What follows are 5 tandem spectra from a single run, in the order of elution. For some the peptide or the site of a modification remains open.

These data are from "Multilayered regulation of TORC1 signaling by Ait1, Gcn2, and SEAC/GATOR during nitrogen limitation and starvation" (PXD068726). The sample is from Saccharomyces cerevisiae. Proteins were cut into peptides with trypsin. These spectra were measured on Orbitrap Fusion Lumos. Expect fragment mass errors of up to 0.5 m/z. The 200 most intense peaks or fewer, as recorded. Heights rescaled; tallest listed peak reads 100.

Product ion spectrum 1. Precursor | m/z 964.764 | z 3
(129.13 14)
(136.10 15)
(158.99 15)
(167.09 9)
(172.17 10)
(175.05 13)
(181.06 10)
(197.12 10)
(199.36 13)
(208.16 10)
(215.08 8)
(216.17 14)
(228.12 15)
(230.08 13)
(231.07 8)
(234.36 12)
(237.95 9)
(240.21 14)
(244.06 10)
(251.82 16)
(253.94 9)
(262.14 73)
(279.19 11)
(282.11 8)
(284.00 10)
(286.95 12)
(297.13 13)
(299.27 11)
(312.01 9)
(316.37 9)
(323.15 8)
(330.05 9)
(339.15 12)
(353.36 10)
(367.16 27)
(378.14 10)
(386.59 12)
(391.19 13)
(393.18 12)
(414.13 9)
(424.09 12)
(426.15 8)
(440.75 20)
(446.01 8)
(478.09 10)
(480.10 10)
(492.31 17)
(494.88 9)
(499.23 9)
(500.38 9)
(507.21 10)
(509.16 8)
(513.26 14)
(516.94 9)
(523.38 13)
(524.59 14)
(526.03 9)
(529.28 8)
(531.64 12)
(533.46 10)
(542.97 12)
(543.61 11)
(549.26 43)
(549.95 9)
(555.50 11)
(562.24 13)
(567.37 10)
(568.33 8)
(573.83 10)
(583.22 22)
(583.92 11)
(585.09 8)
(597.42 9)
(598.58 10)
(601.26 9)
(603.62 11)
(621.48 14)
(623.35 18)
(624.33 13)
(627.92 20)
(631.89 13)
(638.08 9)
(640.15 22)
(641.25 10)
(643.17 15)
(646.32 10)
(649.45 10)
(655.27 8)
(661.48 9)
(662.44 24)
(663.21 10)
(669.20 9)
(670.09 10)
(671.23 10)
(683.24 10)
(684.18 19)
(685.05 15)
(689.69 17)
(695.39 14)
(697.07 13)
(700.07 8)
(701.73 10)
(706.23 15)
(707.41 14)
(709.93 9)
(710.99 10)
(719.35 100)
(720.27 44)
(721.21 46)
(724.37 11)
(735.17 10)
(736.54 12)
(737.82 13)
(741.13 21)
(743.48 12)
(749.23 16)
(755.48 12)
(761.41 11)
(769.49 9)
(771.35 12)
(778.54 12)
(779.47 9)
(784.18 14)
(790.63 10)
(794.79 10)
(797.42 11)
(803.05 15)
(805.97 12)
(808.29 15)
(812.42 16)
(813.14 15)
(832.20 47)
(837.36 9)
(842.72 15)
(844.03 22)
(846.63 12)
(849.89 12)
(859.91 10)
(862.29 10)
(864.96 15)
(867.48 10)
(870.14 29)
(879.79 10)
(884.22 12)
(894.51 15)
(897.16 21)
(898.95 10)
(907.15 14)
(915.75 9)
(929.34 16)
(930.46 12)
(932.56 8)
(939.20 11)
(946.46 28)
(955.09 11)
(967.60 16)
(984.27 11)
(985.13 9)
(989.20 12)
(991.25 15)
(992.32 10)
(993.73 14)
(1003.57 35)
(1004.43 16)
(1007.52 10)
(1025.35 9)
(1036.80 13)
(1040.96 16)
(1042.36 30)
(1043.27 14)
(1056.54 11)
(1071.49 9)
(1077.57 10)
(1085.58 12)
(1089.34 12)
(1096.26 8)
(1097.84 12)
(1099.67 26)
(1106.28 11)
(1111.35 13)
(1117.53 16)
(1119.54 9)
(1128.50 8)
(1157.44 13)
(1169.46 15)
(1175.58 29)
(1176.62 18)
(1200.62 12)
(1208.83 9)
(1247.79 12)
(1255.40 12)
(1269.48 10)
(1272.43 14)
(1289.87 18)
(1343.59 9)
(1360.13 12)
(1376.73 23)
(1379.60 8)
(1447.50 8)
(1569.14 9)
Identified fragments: 158.99 is b2; 175.05 is y1; 262.14 is y2; 391.19 is y3; 446.01 is b5; 492.31 is y4; 549.26 is y5; 583.22 is b6; 662.44 is y6; 719.35 is y7; 720.27 is y7 13C; 812.42 is b8; 832.20 is y8; 946.46 is y9; 1003.57 is y10; 1004.43 is y10 13C; 1040.96 is y21++; 1042.36 is b10; 1043.27 is b10 13C; 1175.58 is y12; 1176.62 is y12 13C; 1200.62 is b12; 1376.73 is y14
Interpretation: GTSSIHNDTESANDSSNGN(deam)GNLGLGTESR (0.45); or GTSSIHNDTESANDSSN(deam)GNGNLGLGTESR (0.30); or GTSSIHNDTESANDSSNGNGN(deam)LGLGTESR (0.10)
Precursor neutral mass: 2891.270 Da

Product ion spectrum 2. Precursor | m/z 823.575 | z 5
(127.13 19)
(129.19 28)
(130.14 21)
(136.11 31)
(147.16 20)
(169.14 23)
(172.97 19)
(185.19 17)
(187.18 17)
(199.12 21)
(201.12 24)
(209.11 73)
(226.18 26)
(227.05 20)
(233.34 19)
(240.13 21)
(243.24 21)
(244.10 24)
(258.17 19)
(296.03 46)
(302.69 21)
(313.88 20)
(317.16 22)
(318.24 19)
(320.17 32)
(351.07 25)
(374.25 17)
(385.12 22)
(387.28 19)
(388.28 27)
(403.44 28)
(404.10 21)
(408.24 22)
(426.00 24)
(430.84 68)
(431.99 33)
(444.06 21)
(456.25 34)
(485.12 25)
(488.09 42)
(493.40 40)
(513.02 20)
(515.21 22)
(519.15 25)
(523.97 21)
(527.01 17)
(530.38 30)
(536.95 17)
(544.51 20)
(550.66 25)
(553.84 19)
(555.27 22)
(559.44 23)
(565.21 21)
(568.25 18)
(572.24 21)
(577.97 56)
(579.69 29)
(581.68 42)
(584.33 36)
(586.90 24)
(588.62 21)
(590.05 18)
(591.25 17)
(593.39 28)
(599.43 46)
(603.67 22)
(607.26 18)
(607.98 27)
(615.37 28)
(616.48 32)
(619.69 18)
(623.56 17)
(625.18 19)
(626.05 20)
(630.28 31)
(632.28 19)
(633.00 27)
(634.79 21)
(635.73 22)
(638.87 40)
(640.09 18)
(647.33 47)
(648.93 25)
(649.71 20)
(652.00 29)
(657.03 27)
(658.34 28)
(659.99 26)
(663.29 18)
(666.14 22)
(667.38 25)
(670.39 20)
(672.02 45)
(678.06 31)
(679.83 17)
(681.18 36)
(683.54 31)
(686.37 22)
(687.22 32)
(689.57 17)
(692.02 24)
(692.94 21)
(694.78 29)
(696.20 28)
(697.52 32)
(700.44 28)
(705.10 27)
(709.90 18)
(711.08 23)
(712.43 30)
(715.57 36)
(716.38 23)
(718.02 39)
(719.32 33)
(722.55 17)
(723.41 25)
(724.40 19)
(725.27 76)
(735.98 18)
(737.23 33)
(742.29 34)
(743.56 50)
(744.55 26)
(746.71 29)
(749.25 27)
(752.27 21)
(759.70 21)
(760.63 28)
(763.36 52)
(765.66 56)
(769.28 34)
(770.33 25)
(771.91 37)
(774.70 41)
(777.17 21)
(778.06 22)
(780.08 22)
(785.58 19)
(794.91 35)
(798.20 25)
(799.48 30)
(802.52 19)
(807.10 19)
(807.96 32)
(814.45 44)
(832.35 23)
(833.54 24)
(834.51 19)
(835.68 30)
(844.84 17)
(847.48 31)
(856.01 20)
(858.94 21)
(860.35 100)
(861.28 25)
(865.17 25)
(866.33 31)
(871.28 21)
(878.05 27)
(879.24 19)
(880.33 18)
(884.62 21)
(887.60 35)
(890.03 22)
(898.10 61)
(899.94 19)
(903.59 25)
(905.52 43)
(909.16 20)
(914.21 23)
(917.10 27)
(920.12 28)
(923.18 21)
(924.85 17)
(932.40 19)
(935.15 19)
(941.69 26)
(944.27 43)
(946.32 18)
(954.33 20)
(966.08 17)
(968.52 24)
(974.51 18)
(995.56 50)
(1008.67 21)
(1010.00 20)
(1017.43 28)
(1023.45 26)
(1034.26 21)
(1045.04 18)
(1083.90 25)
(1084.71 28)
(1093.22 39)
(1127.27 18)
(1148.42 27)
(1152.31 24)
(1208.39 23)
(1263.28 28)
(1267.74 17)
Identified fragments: 147.16 is y1; 209.11 is b2; 296.03 is b3; 519.15 is y4; 632.28 is y5; 737.23 is b7; 763.36 is y6; 832.35 is b8-H2O; 860.35 is y7; 861.28 is y7 13C; 995.56 is b18++
Interpretation: AHSPQTDLKDDHDESTPDPQSKS(ph)PNGSTSIPMIENEK via the M+1 peak (0.20); or AHSPQTDLKDDHDEST(ph)PDPQSKSPNGSTSIPMIENEK via the M+1 peak (0.20); or AHSPQTDLKDDHDESTPDPQS(ph)KSPNGSTSIPMIENEK via the M+1 peak (0.15); or AHSPQTDLKDDHDES(ph)TPDPQSKSPNGSTSIPMIENEK via the M+1 peak (0.10)
Localization is not certain.
Precursor neutral mass: 4112.839 Da (M+1 peak)

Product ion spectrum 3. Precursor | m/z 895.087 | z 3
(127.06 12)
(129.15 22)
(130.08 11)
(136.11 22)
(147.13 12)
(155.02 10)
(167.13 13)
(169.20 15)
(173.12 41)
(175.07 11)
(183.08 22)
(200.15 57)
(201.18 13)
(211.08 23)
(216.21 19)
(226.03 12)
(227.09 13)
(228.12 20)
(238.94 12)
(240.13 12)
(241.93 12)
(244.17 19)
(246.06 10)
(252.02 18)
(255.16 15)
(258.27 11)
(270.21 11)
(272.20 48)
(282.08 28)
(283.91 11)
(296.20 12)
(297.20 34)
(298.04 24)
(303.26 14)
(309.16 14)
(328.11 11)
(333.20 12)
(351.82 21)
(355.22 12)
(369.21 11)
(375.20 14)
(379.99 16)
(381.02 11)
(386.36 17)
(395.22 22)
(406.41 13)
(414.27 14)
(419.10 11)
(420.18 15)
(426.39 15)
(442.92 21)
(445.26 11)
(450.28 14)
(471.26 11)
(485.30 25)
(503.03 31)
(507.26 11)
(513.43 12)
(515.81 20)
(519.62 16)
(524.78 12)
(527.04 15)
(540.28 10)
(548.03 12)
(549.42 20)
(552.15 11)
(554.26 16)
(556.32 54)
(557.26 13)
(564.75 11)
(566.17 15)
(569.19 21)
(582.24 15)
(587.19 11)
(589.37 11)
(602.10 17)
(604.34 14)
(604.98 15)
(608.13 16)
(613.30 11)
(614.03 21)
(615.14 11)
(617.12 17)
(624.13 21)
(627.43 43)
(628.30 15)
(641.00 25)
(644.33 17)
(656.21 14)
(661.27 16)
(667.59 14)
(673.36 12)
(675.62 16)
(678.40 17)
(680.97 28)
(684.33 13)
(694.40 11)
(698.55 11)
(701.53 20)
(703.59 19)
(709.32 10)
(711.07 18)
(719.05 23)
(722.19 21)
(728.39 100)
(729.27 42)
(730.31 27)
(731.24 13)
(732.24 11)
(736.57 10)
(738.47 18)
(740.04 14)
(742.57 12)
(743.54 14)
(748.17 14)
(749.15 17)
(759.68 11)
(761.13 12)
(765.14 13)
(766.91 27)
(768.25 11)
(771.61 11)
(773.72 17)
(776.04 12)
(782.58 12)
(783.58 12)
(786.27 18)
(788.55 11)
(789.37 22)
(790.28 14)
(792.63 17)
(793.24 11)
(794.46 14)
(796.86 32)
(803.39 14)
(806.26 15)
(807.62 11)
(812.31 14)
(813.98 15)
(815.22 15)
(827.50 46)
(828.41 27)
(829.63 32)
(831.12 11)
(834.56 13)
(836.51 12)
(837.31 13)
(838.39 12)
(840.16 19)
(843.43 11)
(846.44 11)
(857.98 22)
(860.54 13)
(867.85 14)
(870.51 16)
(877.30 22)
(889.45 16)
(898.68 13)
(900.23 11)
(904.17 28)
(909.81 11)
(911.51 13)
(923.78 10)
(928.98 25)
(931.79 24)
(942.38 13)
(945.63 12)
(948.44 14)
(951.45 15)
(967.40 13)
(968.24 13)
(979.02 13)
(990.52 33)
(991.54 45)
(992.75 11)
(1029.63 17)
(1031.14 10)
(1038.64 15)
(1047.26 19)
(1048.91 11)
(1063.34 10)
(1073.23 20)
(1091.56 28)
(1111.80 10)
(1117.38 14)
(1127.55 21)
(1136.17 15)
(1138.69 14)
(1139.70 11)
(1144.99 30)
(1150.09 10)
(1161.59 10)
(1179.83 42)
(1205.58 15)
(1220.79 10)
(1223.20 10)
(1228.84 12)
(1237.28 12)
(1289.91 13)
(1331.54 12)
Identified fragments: 136.11 is immonium Y; 175.07 is y1; 200.15 is a2; 228.12 is b2; 272.20 is y2; 297.20 is b3-H2O; 395.22 is b4-NH3; 414.27 is y4; 485.30 is y5; 556.32 is y6; 557.26 is y6 13C; 627.43 is y7; 628.30 is y7 13C; 728.39 is y8; 729.27 is y8 13C; 827.50 is y9; 828.41 is y9 13C; 990.52 is y10; 991.54 is y19++; 1091.56 is y11; 1136.17 is y22++
Interpretation: NISPDSSLSHNASS(ph)NTYVTAAAAAPR via the M+1 peak (0.35); or NISPDSSLSHNAS(ph)SNTYVTAAAAAPR via the M+1 peak (0.30); or NIS(ph)PDSSLSHNASSNTYVTAAAAAPR via the M+1 peak (0.10); or NISPDSS(ph)LSHNASSNTYVTAAAAAPR via the M+1 peak (0.10)
Localization is not certain.
Precursor neutral mass: 2682.239 Da (M+1 peak)

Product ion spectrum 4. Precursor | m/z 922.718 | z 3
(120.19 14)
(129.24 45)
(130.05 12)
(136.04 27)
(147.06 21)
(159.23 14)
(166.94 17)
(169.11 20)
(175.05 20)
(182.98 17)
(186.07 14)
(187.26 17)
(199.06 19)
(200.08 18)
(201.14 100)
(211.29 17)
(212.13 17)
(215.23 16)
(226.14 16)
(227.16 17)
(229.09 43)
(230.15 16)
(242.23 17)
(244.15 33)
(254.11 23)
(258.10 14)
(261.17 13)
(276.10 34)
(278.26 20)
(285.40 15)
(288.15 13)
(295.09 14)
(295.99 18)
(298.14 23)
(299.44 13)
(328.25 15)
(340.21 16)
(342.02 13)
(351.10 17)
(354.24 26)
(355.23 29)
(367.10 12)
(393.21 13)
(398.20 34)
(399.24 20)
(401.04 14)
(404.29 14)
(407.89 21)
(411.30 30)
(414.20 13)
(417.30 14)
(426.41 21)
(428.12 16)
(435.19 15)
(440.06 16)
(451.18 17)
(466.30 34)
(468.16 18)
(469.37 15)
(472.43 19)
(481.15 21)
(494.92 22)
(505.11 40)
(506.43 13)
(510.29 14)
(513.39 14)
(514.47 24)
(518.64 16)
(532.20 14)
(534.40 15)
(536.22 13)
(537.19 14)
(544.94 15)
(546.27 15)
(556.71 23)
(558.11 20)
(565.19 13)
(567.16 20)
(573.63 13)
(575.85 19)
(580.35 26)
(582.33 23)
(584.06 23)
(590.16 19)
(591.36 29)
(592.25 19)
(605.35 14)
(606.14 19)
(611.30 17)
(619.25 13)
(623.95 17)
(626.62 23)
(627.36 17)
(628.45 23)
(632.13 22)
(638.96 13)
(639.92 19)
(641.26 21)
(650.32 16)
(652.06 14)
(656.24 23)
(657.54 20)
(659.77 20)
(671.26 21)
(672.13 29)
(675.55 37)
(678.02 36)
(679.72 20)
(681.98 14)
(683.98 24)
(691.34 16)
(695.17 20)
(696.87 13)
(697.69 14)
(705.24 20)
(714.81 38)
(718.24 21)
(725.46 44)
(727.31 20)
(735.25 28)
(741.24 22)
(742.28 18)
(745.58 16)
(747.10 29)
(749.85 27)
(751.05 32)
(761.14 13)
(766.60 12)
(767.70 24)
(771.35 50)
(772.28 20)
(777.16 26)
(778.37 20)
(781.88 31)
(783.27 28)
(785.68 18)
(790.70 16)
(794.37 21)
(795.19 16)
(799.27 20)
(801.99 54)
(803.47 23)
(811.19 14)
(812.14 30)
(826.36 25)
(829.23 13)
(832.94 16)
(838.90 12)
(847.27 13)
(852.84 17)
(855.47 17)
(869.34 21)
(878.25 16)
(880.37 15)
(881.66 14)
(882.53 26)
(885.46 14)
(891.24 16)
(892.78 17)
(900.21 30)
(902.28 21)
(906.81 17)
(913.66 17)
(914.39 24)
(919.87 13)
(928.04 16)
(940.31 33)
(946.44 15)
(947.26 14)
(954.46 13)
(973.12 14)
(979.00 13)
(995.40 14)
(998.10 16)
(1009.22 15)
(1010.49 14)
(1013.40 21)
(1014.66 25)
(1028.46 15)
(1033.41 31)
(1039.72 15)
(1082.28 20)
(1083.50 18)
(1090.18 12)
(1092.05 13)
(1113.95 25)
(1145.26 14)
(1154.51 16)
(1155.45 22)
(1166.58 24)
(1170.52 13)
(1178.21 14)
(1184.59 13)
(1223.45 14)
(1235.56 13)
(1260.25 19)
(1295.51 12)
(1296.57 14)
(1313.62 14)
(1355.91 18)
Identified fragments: 129.24 is y1-H2O; 136.04 is immonium Y; 147.06 is y1; 201.14 is a2; 229.09 is b2; 466.30 is y4-H3PO4; 695.17 is y5; 771.35 is b14++ or y7-H3PO4; 869.34 is y7; 902.28 is b8; 1033.41 is y19-H3PO4++
Interpretation: DLEEDQDGHTSQADILESSMS(ph)YSK via the M+1 peak (0.40); or DLEEDQDGHTSQADILESSMSYS(ph)K via the M+1 peak (0.30)
Localization is not certain.
Precursor neutral mass: 2765.132 Da (M+1 peak)

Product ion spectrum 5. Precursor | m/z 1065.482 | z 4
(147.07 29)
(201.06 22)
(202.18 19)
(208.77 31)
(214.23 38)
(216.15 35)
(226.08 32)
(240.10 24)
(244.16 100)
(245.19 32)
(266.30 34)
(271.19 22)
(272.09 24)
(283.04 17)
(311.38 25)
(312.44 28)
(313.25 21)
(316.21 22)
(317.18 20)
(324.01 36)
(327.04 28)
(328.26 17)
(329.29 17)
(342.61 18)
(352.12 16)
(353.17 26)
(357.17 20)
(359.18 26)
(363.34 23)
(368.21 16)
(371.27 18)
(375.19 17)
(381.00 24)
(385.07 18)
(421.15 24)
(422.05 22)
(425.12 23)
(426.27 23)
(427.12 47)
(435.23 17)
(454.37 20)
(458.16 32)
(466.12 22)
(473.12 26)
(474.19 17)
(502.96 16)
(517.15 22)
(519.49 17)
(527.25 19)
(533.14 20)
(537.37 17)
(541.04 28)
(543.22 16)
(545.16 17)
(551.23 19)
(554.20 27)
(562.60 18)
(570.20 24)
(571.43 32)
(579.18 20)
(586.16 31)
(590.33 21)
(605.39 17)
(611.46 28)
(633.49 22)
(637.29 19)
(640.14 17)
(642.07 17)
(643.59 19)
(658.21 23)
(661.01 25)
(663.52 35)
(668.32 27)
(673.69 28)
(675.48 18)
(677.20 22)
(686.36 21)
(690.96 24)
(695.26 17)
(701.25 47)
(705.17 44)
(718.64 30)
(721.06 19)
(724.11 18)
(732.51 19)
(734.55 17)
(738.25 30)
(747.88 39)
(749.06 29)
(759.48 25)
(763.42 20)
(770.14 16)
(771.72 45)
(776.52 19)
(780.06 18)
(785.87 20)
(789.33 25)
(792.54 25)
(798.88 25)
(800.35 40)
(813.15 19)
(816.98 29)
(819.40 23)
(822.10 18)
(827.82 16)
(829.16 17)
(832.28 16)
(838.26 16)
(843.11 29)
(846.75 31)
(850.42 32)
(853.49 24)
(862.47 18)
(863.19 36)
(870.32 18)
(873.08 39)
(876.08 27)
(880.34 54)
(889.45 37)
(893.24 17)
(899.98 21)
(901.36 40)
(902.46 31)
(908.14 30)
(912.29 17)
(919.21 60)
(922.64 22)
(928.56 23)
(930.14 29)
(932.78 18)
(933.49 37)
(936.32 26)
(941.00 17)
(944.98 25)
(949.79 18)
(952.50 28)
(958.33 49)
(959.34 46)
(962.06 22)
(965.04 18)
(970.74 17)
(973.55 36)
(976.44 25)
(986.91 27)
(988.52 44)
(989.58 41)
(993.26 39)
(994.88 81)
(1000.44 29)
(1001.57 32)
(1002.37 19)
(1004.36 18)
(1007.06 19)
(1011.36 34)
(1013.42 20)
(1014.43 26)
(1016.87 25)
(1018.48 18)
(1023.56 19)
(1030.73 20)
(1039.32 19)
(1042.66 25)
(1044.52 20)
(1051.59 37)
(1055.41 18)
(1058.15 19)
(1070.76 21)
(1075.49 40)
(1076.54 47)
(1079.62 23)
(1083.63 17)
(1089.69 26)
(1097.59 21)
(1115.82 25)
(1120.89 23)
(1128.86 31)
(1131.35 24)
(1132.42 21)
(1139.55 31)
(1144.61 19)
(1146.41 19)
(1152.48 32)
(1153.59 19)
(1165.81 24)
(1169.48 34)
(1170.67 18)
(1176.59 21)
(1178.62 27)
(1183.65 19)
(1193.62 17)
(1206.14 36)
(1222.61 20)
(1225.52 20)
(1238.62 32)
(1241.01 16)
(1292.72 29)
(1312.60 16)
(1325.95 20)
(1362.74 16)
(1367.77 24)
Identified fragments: 147.07 is y1; 214.23 is b2; 244.16 is y2; 359.18 is y3; 473.12 is y4; 586.16 is y5; 701.25 is y6; 800.35 is y7 or b8; 901.36 is y8; 988.52 is y9; 1075.49 is y10; 1176.59 is y11; 1312.60 is b13-H3PO4
Interpretation: VNNSSSNPDIS(ph)TNSVVHNAMQFTNTNNNTSSTVDINDPK via the M+1 peak (0.15); or VNNSSSNPDISTNS(ph)VVHNAMQFTNTNNNTSSTVDINDPK via the M+1 peak (0.15); or VNNS(ph)SSNPDISTNSVVHNAMQFTNTNNNTSSTVDINDPK via the M+1 peak (0.15); or VNNSS(ph)SNPDISTNSVVHNAMQFTNTNNNTSSTVDINDPK via the M+1 peak (0.15)
Localization is not certain.
Precursor neutral mass: 4257.899 Da (M+1 peak)